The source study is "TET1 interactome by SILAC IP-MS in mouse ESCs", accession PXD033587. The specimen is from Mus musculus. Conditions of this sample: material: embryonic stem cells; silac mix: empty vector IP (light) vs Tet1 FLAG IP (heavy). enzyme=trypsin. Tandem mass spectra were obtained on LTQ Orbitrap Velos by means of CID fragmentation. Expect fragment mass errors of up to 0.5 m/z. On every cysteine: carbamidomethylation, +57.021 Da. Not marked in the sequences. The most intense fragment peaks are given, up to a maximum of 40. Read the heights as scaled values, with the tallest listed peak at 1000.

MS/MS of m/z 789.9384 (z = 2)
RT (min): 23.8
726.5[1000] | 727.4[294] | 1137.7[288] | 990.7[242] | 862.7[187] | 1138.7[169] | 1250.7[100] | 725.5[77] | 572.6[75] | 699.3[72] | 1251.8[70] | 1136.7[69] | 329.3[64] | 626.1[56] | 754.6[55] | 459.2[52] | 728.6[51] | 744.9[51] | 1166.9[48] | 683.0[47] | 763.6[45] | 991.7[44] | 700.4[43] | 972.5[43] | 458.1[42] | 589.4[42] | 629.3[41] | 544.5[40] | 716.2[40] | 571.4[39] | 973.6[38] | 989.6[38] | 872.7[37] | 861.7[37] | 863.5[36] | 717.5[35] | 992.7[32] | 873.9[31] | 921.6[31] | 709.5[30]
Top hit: NTLLFQK(+8.01)PGLNCR(+10.01) [99%]
PTMs: a heavy SILAC label on K7 and a heavy SILAC label on R13; Theoretical neutral mass: 1577.8467 Da; Cleavages seen: 7 of 12; Source protein: Methylcytosine dioxygenase TET1 (Tet1, Q3URK3); Location: 806-818; Taxon: Mus musculus; Precursor neutral mass: 1577.862 Da
Peak assignments: y3 (459.2), y5 (629.3), y6 (726.5), y7 (862.7), y8 (990.7), y9 (1137.7), y10 (1250.7), y10^2 (626.1), b3 (329.3), b5 (589.4), b6 (717.5), y6-NH3 (709.5), b5-H2O (571.4), b6-H2O (699.3), b9-H2O (989.6), y6 iso1 (727.4), y7 iso1 (863.5), y8 iso1 (991.7), y9 iso1 (1138.7), y10 iso1 (1251.8)